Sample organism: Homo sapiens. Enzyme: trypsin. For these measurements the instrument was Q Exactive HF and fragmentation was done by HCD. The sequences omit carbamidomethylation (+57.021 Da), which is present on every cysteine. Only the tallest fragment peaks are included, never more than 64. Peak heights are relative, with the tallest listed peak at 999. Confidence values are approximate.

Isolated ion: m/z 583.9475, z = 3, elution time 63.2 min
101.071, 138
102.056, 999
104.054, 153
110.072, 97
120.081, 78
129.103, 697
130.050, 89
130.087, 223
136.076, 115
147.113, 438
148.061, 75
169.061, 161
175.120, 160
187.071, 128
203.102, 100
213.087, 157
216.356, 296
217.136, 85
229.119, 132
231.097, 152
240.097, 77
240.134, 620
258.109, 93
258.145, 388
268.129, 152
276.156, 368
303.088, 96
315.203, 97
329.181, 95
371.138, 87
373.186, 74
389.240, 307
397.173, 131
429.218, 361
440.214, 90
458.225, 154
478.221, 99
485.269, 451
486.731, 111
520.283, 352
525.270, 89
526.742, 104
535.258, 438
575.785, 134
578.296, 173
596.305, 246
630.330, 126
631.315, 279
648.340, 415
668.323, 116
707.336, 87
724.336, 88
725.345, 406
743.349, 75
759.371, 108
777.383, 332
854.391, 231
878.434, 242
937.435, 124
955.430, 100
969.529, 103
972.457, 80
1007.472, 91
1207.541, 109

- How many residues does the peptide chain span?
  Length: 15 residues.

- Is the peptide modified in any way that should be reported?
  None.

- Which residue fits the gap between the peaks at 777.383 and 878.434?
  The observed gap, 101.051, agrees with the residue mass of threonine (T), 101.048.

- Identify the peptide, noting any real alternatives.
  EGVEKAEETEQMIEK
Conf.: 0.99

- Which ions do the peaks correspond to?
  101.07  imm(Q)
102.06  a(1)
104.05  imm(M)
129.10  y(1)-H2O
130.09  y(1)-NH3
147.11  y(1)
169.06  b(2)-H2O
187.07  b(2)
203.10  internal-ET-CO
213.09  internal-ET-H2O
229.12  internal-VE
231.10  internal-ET
240.10  internal-EQ-H2O
258.11  internal-EQ
258.15  a(3)
268.13  b(3)-H2O
276.16  y(2)
329.18  internal-EKA
389.24  y(3)
397.17  b(4)-H2O
458.23  internal-EKAE
478.22  b(9)-H2O++
520.28  y(4)
525.27  b(5)-H2O
596.31  b(6)-H2O
630.33  y(5)-H2O
631.32  y(5)-NH3
648.34  y(5)
668.32  y(11)++
724.34  y(12)-NH3++
725.35  b(7)-H2O
759.37  y(6)-H2O
777.38  y(6)
854.39  b(8)-H2O
878.43  y(7)
955.43  b(9)-H2O
1007.47  y(8)

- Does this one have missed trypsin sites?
  Missed sites: 1, after K5.

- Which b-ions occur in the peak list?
  b2.